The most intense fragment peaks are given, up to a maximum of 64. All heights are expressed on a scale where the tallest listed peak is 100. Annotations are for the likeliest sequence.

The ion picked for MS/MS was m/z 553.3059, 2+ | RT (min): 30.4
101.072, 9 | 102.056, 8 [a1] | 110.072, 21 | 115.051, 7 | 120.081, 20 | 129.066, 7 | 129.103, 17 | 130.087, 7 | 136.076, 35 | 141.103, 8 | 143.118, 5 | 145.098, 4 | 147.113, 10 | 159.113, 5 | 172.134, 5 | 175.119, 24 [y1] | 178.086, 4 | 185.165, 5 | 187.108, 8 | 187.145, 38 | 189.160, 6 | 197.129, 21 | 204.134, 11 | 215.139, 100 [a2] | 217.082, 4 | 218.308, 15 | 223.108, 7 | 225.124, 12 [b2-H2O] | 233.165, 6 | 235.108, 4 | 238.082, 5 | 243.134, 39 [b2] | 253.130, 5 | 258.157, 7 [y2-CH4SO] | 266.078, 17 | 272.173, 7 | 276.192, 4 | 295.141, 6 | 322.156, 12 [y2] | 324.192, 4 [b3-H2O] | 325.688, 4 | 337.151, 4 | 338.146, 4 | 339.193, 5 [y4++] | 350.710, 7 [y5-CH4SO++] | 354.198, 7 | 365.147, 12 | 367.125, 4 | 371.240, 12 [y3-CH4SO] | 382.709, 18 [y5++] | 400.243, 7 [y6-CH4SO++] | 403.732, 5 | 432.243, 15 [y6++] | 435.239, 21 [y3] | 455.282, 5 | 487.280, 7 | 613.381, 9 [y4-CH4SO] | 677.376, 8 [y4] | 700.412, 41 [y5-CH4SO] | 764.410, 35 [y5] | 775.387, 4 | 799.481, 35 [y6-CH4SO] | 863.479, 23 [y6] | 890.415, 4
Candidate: EIVSK[GG]LM[Oxidation]R
Confidence: secure
Could also be: none
Elemental formula: C46H84N14O15S
Monoisotopic mass: 1104.5961 Da
Precursor error: +1.0 ppm
Share of listed intensity explained: 53%
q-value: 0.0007
Protein: tRNA (guanine(37)-N(1))-methyltransferase (TRMT5, Q32P41)
Position in protein: 104-111
Neutral mass: 1104.597 Da

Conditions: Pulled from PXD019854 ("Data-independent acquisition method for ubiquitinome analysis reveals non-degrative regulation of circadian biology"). In terms of species, the sample is from Homo sapiens. Sample details: strain: U2OS; material: cells; treatment: MG132 (proteasome inhibitor); dose: 10 µM; time: 4 h; medium: DMEM with 10% fetal bovine serum; extract: diGly (K-ε-GG) antibody enrichment; fraction: pool P2. Protease used: trypsin. The mass spectrometer used was Q Exactive, with HCD as the fragmentation method.